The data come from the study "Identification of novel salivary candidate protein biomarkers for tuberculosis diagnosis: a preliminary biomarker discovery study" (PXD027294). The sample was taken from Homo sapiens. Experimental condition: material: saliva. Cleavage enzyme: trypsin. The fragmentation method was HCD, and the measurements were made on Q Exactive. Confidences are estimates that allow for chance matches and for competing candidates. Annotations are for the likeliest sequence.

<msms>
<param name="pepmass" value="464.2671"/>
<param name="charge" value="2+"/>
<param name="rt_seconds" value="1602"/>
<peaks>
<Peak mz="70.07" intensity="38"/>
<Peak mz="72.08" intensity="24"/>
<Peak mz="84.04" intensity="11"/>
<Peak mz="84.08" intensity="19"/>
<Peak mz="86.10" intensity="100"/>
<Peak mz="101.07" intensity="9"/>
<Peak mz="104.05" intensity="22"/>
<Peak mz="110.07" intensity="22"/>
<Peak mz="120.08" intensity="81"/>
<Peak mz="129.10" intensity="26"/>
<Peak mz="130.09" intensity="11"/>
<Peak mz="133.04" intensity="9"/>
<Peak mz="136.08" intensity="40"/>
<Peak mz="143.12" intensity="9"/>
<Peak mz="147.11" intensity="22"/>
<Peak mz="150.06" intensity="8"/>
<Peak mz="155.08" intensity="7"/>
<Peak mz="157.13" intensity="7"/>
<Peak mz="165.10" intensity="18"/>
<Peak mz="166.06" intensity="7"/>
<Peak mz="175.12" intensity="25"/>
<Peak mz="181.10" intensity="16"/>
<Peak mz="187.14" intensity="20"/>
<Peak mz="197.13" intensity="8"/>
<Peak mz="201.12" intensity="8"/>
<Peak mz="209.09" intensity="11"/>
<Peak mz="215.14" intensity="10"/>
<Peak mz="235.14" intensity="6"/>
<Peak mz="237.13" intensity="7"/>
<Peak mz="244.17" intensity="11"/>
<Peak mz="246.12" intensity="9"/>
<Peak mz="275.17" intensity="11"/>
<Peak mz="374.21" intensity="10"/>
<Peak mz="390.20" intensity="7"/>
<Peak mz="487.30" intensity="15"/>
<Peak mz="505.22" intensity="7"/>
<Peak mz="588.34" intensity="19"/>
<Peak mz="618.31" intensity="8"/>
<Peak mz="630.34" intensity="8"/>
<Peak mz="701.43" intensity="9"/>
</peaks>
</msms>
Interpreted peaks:
y1 +R 175.12
y3 +QA 374.21
y4 +L 487.30
y5 +T 588.34
y6 +L 701.43
b2-H2O 209.09
immonium P 70.07
immonium E-H2O 84.04
immonium L/I 86.10
immonium Q 101.07
Likeliest peptide: EPLTLQAR
Posterior probability: 99%
Competing matches: nothing close
Modifications: none | Monoisotopic mass: 926.5185 Da | Precursor mass error: +1.2 ppm | Bonds covered: 5 of 7 | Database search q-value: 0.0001